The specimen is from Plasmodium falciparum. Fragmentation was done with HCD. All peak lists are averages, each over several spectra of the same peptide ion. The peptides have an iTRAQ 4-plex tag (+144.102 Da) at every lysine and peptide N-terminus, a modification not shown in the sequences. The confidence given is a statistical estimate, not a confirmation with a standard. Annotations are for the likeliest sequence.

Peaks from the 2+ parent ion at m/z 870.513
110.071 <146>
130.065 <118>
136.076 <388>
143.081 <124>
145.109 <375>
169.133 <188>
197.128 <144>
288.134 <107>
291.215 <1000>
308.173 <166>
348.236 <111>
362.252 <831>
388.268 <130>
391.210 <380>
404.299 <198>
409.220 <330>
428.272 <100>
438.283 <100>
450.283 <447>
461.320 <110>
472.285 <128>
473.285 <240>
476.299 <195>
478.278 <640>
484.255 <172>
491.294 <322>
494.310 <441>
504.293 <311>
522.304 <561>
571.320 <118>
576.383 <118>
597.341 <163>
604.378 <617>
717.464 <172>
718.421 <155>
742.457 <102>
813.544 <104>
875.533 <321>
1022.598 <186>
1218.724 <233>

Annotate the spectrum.
y1 = 291.215; y2 = 362.252; y3 = 491.294; y4 = 604.378; y5 = 717.464; y7 = 875.533; y8 = 1022.598; y10 = 1218.724; b1 = 308.173; b2 = 409.220; b3 = 522.304; b5 = 718.421; y3-H2O = 473.285; b2-H2O = 391.210; b3-H2O = 504.293; a3 = 494.310; internal PV-CO = 169.133; internal PV = 197.128; Imm-Y = 136.076; cleaved tag = 145.109

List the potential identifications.
1) YTLPVFGTILEAK (confidence 99%)

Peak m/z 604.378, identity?
m/z 604.378, ion y4, the last 4 residues (LEAK), charge 1+.

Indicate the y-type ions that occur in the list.
y1, y2, y3, y4, y5, y7, y8 and y10.